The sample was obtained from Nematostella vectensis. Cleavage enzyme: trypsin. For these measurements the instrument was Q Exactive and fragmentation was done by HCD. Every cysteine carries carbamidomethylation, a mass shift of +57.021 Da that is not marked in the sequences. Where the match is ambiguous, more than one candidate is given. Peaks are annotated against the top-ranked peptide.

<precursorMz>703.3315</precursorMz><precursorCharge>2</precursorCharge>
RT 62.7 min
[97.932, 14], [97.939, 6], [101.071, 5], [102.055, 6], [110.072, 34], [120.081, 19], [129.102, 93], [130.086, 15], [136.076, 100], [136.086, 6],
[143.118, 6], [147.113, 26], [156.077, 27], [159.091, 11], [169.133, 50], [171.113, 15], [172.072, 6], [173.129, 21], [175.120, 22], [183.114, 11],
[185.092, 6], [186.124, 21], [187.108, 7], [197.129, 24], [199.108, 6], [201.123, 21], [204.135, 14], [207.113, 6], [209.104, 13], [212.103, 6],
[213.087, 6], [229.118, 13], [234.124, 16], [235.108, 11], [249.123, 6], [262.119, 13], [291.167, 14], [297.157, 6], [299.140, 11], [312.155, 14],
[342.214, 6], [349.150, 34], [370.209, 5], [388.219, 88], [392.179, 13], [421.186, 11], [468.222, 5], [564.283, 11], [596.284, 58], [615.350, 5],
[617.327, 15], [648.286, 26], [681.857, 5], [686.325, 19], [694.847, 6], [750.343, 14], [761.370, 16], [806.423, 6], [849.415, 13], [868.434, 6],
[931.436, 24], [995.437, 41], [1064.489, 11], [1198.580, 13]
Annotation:
175.120: y1 +R
648.286: y6
761.370: y7 +I
995.437: y9 +SM(+15.99)
596.284: y11++ +PV
312.155: b3 +VDP
931.436: y9-CH4SO
564.283: y11-CH4SO++
187.108: a2
101.071: immonium Q
Interpretation: VDPVSM(+15.99)ICAGGQR
Estimated confidence: 0.99
Mods: oxidation on M6
Formula: C56H96N18O20S2
Calculated monoisotopic mass: 1404.6490 Da
Mass error: -0.4 ppm
Matched intensity: 19%
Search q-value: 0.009
Neutral mass: 1404.648 Da
Order taken from the database: V1-D2, S5-M6, C8-Q12